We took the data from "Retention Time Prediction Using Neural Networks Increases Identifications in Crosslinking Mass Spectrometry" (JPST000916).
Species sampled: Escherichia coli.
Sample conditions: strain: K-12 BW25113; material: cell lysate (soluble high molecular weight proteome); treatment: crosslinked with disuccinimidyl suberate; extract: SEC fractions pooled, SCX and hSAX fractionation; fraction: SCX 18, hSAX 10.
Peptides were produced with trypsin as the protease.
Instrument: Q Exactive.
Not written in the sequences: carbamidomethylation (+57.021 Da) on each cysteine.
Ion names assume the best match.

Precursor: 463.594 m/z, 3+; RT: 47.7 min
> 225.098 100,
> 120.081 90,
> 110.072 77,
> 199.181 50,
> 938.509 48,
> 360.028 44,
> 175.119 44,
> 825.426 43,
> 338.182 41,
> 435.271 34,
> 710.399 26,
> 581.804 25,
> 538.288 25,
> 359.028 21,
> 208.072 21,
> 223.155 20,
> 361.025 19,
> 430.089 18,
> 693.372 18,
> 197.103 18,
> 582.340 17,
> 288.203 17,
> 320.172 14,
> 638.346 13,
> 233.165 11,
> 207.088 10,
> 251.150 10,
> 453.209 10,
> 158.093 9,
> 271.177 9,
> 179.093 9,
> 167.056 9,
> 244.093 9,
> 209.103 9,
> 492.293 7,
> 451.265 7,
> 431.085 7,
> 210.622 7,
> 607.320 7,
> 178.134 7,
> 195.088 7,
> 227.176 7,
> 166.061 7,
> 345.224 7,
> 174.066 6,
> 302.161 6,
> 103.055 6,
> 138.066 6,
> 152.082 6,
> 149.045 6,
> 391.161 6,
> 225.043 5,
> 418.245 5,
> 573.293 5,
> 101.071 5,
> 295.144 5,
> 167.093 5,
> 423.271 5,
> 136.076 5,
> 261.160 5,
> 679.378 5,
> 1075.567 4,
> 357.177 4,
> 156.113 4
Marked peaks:
175.119 → y1 +R
288.203 → y2 +I
435.271 → y3 +F
582.340 → y4 +F
710.399 → y5 +Q
825.426 → y6 +D
938.509 → y7 +I
1075.567 → y8 +H
538.288 → y8(2+)
581.804 → y9(2+) +S
638.346 → y10(2+) +I
227.176 → b2 +II
451.265 → b4 +SH
679.378 → b6 +ID
158.093 → y1-17
271.177 → y2-17
418.245 → y3-17
693.372 → y5-17
573.293 → y9-17(2+)
199.181 → a2
423.271 → a4
197.103 → internal SH-28
207.088 → internal SH-18
223.155 → internal HI-28
225.098 → internal SH
233.165 → internal FI-28
244.093 → internal DQ
251.150 → internal HI
261.160 → internal FI
295.144 → internal FF
320.172 → internal ISH-18
338.182 → internal ISH
357.177 → internal IDQ
391.161 → internal DQF
453.209 → internal SHID
101.071 → imm. Q
110.072 → imm. H
120.081 → imm. F
Best match: IISHIDQFFIR
Confidence: 0.99
Modifications: none
Formula: C66H101N17O16
Backbone bonds with an ion: 10 of 10
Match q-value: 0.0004
Source protein: DNA-binding transcriptional repressor Mlc (mlc, P50456)
Species: Escherichia coli
Order not shown by the fragments: none